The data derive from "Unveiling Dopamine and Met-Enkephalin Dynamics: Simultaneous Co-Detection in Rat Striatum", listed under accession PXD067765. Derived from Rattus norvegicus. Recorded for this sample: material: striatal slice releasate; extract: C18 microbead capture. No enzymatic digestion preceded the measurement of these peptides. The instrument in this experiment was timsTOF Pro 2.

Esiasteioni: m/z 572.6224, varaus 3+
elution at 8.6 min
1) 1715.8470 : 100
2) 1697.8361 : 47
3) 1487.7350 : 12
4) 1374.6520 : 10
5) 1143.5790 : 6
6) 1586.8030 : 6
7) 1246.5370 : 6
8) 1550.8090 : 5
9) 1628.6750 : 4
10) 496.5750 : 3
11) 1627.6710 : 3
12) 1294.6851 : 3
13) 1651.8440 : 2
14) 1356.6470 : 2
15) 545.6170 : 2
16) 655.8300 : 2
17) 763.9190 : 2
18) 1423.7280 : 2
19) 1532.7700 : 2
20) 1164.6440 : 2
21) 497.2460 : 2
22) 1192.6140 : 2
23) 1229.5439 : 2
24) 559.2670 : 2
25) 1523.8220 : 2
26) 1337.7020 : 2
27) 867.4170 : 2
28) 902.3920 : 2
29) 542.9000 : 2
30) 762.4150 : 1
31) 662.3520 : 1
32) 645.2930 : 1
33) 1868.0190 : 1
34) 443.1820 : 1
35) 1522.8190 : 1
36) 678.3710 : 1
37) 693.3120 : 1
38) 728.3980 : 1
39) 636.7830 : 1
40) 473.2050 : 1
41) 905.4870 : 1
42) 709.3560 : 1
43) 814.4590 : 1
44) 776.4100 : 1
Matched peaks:
mz,ion
443.1820,y7-NH3^2+
559.2670,y9^2+
645.2930,y5
814.4590,b7
902.3920,y7
1229.5439,y10-NH3
1356.6470,y11-H2O
1374.6520,y11
1423.7280,y12-CH4SO
1487.7350,y12
1522.8190,a13
1523.8220,a13 iso1
1532.7700,b13-H2O
1550.8090,b13
1586.8030,y13
1715.8470,p
Interpretation: EVIKESKQEHKDVM(+15.99) 0.99
Formula: C72H122N20O26S | Monoisotopic mass: 1714.8560 Da | Intensity explained: 59% | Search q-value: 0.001 | Protein match: Glial fibrillary acidic protein (Gfap, P47819) | Protein positions: 417-430 | Species: Rattus norvegicus | Neutral mass: 1714.845 Da